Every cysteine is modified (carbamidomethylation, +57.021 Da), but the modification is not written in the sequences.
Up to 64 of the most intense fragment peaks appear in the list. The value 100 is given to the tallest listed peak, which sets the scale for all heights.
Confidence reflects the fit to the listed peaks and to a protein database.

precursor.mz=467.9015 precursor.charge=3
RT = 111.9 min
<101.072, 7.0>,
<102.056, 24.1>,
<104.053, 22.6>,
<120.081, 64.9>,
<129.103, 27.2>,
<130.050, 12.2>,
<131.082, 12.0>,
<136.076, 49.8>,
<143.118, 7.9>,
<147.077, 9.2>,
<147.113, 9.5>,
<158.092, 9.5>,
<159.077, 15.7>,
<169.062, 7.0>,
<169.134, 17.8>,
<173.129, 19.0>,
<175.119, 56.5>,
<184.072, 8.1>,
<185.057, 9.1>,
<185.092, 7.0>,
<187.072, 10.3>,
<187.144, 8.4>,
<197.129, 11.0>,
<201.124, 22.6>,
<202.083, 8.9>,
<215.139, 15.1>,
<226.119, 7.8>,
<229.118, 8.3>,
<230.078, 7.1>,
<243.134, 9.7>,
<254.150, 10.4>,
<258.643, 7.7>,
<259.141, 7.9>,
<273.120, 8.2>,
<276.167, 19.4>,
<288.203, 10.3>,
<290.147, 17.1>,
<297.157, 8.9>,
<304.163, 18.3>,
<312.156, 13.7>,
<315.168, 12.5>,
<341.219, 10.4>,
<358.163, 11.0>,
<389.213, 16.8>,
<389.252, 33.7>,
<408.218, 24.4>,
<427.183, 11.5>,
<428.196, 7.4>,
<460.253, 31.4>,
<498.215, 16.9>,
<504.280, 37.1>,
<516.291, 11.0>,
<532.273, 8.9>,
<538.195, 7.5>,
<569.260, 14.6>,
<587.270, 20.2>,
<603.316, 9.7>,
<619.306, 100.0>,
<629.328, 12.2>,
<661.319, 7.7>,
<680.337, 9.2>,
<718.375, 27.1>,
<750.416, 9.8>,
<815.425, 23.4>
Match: ASLEDAPVDDLTR [99%]
Modifications: none | Formula: C58H96N16O24 | Calculated mass: 1400.6783 Da | Precursor mass error: +3.1 ppm | Share of listed intensity explained: 43% | Backbone bonds with an ion: 8 of 12 | Protein match: Zinc finger CCCH-type antiviral protein 1 (ZC3HAV1, Q7Z2W4) | Protein positions: 283-295 | Organism: Homo sapiens | Precursor neutral mass: 1400.683 Da
Marked peaks: immonium E = 102.056, a2 = 131.082, y1-NH3 = 158.092, b2 = 159.077, y1 = 175.119, b3-H2O = 254.150, y2-NH3 = 259.141, y2 = 276.167, internal PVD = 312.156, internal LED = 358.163, y3 = 389.252, y7^2+ = 408.218, internal PVDD = 427.183, y4 = 504.280, b6-H2O = 569.260, b6 = 587.270, y5 = 619.306, y6 = 718.375, y7 = 815.425

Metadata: The analysed material came from Homo sapiens. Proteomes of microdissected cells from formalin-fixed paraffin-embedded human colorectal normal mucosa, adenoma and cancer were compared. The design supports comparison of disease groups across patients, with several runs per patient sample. Sample details: material: colorectal tissue, microdissected cells (FFPE); clinical group: adenoma. Digestion was done with trypsin. The fragmentation method was HCD.